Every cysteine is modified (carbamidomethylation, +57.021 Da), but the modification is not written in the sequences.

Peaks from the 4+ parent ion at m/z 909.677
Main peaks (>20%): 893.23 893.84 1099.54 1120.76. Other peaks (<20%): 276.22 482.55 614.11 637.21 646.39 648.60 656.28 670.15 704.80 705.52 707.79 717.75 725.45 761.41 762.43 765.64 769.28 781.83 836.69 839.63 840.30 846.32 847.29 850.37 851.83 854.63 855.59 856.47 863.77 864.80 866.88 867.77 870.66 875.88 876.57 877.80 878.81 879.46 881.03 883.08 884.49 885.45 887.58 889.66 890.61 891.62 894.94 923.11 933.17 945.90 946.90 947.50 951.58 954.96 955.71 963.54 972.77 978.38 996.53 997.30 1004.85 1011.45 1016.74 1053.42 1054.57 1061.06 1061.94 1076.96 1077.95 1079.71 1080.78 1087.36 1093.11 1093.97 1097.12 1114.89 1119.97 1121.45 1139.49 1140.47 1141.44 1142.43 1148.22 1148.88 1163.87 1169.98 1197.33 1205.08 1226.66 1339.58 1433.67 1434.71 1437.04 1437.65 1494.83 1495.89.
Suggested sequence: DVMQNHLLQM(ox)LCLVAM(diox)EKPASTNSDDVRDEK (prob. 0.70); else DVM(ox)QNHLLQMLCLVAM(diox)EKPASTNSDDVRDEK (prob. 0.05)
Too few site-determining ions to place the modification firmly.
Observed mass: 3634.679 Da
Peak assignments, taking the likeliest candidate:
276.22  y2
646.39  y5
761.41  y6
1433.67  y13
781.83  y14++
725.45  b6
951.58  b8
1226.66  b10
1339.58  b11
1120.76  b29+++
1141.44  y29+++ or b19-H2O++
762.43  y6 isotope
1434.71  y13 isotope

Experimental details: Derived from Homo sapiens. Sample details: strain: HEK293T; material: Flag-immunopurified G6PD from cells; genotype: G6PD site-specific acetyl-lysine K386; extract: in-gel trypsin digest of G6PD band. For digestion, trypsin was used. Run on LTQ Orbitrap, fragmented with CID. Expect fragment mass errors of up to 0.5 m/z.